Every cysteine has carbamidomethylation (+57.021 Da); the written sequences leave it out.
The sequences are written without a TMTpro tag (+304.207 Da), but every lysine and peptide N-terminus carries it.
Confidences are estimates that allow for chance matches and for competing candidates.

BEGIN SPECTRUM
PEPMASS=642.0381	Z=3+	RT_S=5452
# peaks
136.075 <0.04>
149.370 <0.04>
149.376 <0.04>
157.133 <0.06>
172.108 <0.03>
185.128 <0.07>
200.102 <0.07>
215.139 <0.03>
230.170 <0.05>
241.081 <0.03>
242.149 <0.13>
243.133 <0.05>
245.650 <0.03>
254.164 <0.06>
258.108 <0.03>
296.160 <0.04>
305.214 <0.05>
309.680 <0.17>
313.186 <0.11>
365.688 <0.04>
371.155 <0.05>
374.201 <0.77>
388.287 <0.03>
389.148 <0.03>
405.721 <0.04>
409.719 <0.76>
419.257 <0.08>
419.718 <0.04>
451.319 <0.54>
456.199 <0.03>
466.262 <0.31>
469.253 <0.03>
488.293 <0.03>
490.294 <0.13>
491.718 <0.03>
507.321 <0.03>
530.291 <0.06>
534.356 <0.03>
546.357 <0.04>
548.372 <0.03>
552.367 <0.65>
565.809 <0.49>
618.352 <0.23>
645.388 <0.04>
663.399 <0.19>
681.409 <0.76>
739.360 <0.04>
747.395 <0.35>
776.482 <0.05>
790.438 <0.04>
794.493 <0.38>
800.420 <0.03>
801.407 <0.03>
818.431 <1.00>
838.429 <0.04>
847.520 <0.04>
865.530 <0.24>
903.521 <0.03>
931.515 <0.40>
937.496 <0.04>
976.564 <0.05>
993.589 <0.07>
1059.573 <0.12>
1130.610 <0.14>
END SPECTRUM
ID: NAQEALQAIETK (0.99)
Modified residues: only the fixed ones
Precursor mass error: +0.1 ppm
Intensity explained: 65%
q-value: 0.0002
Source protein: Exportin-T (XPOT, O43592)
Protein's organism: Homo sapiens
Measured neutral mass: 1923.092 Da
Stretches of unproven order: none
Explained peaks: {"157.13": "int. AL-CO", "172.11": "int. AQ-CO", "185.13": "int. AL", "200.10": "int. AQ", "215.14": "int. IE-CO", "242.15": "int. LQ", "243.13": "int. IE", "258.11": "int. QE", "305.21": "cleaved tag", "313.19": "int. ALQ", "419.26": "b1", "451.32": "y1", "488.29": "y6-H2O(2+)", "490.29": "b2", "534.36": "y2-H2O", "552.37": "y2", "618.35": "b3", "663.40": "y3-H2O", "681.41": "y3", "747.40": "b4", "776.48": "y4-H2O", "790.44": "a5", "794.49": "y4", "800.42": "b5-H2O", "801.41": "b5-NH3", "818.43": "b5", "847.52": "y5-H2O", "865.53": "y5", "903.52": "a6", "931.52": "b6", "976.56": "y6-NH3", "993.59": "y6", "1059.57": "b7", "1130.61": "b8"}

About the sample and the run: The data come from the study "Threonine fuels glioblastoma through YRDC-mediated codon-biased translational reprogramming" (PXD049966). The sample comes from Homo sapiens. Recorded for this sample: strain: GSC456; material: glioblastoma stem cells; health: glioblastoma; fraction: 04. The digesting enzyme was trypsin. For these measurements the instrument was Orbitrap Fusion Lumos and fragmentation was done by HCD.